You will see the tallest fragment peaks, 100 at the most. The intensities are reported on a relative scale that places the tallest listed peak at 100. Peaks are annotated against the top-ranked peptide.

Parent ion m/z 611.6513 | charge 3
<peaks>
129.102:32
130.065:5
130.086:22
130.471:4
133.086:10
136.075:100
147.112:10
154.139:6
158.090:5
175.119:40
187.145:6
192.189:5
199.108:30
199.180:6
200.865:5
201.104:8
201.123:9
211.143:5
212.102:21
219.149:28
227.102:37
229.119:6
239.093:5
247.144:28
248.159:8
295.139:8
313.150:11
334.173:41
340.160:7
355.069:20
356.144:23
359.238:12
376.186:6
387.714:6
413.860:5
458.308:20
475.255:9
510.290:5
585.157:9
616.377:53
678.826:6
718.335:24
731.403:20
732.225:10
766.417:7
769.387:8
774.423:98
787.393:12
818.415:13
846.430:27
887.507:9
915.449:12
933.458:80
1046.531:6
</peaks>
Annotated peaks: y9 933.458; y6 616.377; y1 175.119; b2 247.144; a2 219.149; y8 846.430; y7 731.403; y4 458.308; y3 359.238; y9-H2O 915.449; b7 787.393; int. PNT 313.150; b4 475.255; int. PNT-H2O 295.139; b7-H2O 769.387; int. FLD 376.186; y10 1046.531; y1-NH3 158.090
First choice: VFLDPNTLSDDGTVALR
How sure: 99%
Mods: none
Formula: C80H129N21O28
Calculated monoisotopic mass: 1831.9316 Da
Error: +0.3 ppm
Explained intensity: 38%
Backbone bonds with an ion: 10 of 16
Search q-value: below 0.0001
Protein: Prolyl endopeptidase (Prep, Q9QUR6)
Precursor neutral mass: 1831.932 Da
Order taken from the database: V1-F2, L3-D4, P5-T7, G12-T13, A15-L16

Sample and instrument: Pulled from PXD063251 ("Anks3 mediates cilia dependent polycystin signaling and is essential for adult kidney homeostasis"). The specimen is from Mus musculus. Sample details: strain: Pkd1 flox/flox; Pax8rtTA; TetOCre; material: primary kidney cell culture; extract: anti-Anks3 immunoprecipitate, 75 kDa gel band. Proteolytic enzyme: trypsin. The experiment used Q Exactive Plus as its mass spectrometer.